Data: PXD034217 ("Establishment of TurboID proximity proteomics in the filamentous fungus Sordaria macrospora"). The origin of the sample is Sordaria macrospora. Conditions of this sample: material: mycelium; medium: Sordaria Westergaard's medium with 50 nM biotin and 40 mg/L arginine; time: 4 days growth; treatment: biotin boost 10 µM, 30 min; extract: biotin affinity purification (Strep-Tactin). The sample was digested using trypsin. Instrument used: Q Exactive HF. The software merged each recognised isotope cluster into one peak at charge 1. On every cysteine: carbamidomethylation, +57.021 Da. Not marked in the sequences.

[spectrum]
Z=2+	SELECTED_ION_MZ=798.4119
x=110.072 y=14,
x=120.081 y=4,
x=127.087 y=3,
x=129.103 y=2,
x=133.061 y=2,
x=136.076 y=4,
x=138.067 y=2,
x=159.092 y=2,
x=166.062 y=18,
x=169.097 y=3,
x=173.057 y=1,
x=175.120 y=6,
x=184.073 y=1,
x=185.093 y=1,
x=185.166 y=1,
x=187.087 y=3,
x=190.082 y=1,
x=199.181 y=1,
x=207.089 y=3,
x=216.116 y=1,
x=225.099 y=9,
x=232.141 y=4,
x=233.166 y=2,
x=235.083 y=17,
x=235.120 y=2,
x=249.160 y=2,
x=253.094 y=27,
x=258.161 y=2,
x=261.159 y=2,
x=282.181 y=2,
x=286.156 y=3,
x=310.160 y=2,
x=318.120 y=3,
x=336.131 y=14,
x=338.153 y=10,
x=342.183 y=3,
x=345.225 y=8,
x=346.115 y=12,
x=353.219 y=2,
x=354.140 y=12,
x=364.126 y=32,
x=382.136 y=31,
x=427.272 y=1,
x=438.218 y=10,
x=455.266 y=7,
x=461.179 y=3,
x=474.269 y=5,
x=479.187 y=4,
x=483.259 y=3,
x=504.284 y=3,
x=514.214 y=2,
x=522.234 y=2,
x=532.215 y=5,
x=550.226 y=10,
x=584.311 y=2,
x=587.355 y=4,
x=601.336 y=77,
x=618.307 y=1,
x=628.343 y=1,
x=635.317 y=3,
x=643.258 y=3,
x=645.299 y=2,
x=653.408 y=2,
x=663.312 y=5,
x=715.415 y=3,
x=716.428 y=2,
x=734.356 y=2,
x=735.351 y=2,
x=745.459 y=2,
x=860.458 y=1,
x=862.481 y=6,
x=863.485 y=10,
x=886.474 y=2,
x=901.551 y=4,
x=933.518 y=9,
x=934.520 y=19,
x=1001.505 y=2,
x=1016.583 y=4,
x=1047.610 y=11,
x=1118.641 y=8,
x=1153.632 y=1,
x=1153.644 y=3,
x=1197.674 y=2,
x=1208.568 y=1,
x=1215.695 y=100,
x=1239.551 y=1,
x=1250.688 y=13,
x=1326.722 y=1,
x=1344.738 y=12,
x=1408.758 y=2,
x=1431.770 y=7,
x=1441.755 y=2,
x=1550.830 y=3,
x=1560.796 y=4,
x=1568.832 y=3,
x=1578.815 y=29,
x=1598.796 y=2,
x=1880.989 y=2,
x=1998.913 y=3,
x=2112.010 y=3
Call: (+27.99)-HSEPALAFQLELGR - moderate, 75%; alternatively HS(+27.99)EPALAFQLELGR - very weak, 15%
Positional isomers that this scan does not fully resolve.
From protein: Biotin carboxylase (SMACR_09567, A0A8S8ZG96)
Residues: 1309-1322
Organism: Sordaria macrospora
Fragment matches, taking the likeliest candidate: y1 = 175.120, y2 = 232.141, y3 = 345.225, y4 = 474.269, y5 = 587.355, y6 = 715.415, y7 = 862.481, y8 = 933.518, b1 = 166.062, b2 = 253.094, b3 = 382.136, b4 = 479.187, b5 = 550.226, b6 = 663.312, b7 = 734.356, y11-17 = 1197.674, b2-18 = 235.083, b3-18 = 364.126, b4-18 = 461.179, b5-18 = 532.215, b6-18 = 645.299, a1 = 138.067, a2 = 225.099, a3 = 354.140, a5 = 522.234, a6 = 635.317, internal-PAL = 282.181, internal-PALA = 353.219, internal-PALAFQ = 628.343, imm(H) = 110.072, imm(F) = 120.081